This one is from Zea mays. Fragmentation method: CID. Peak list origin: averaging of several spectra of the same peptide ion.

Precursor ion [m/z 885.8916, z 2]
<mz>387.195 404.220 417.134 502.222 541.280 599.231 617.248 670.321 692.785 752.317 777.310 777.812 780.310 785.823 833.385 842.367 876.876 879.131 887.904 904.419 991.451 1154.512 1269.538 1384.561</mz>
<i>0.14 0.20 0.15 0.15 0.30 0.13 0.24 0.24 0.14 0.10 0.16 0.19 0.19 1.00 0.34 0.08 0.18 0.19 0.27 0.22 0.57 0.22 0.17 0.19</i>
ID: SLWDDYSAYEHWAK, firm, 99%
Calculated monoisotopic mass: 1769.7686 Da
Bond coverage: 12 of 13
Residues whose order the peaks leave open: A13-K14
Interpreted peaks:
404.220,y(3)
541.280,y(4)
670.321,y(5)
833.385,y(6)
904.419,y(7)
991.451,y(8)
1154.512,y(9)
1269.538,y(10)
1384.561,y(11)
692.785,y(11)++
785.823,y(12)++
842.367,y(13)++
387.195,b(3)
502.222,b(4)
617.248,b(5)
780.310,b(6)
777.310,b(12)++
752.317,a(6)
876.876,parent-H2O++
417.134,WDD internal
777.812,b(12)++ M+1